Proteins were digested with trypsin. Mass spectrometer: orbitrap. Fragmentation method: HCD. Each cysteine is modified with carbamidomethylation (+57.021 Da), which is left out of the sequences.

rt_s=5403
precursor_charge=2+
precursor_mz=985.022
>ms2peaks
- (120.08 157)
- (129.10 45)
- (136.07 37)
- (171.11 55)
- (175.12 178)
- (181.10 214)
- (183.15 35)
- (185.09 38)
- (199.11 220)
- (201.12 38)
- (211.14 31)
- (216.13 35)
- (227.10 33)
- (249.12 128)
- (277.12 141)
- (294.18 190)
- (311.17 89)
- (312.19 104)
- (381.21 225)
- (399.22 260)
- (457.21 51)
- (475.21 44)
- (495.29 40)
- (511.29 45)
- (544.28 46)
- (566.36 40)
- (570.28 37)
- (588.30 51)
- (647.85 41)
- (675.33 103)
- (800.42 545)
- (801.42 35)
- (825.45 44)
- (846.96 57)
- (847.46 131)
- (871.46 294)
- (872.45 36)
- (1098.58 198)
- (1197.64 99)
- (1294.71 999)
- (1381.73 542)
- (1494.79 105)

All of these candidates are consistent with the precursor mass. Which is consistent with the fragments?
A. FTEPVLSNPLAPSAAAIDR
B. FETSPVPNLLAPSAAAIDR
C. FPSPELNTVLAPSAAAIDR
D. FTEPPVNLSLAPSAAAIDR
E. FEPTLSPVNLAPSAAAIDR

Result: E, FEPTLSPVNLAPSAAAIDR.

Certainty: 0.99
Fragment assignments: 1294.71 (y13), 800.42 (y8), 1381.73 (y14), 871.46 (b8), 399.22 (PTLS internal), 199.11 (PT internal), 181.10 (PT-H2O internal), 1098.58 (b10), 294.18 (PTL-H2O internal), 175.12 (y1), 120.08 (Imm-F), 277.12 (b2), 249.12 (a2), 312.19 (PTL internal), 675.33 (b6), 1197.64 (y12), 311.17 (PVN internal), 846.96 (y17++), 171.11 (PT-CO internal), 457.21 (b4-H2O), 588.30 (b5), 511.29 (PSAAAI internal), 475.21 (b4), 647.85 (y13++), 495.29 (PVNLA internal), 185.09 (SP internal), 201.12 (LS internal), 570.28 (b5-H2O), 227.10 (EP internal)